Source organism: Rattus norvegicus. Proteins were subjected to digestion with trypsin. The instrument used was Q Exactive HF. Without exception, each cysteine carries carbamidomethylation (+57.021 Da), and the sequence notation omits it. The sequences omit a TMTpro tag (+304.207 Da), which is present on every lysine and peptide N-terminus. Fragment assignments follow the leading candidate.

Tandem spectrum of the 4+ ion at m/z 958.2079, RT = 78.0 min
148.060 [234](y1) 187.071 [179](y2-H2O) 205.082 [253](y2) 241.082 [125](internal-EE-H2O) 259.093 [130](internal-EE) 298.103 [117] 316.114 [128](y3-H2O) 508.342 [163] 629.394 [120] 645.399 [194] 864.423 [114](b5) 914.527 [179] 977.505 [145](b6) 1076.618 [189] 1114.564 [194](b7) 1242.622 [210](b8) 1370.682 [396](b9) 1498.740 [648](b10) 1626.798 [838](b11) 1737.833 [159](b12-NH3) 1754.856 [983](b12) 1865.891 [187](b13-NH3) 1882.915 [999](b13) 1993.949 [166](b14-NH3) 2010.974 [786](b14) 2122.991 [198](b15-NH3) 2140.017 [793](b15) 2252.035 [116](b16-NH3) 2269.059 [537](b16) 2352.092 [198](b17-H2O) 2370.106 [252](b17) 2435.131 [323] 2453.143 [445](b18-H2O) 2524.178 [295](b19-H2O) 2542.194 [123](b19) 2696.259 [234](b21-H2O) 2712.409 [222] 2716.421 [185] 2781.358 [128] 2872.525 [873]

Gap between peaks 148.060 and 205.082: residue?
Observed difference: 57.022. Matching residue: glycine (G). Residue mass: 57.021.

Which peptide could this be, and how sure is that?
AACEQLHQQQQQQQEETTAATLLLQGEEEGE, 99%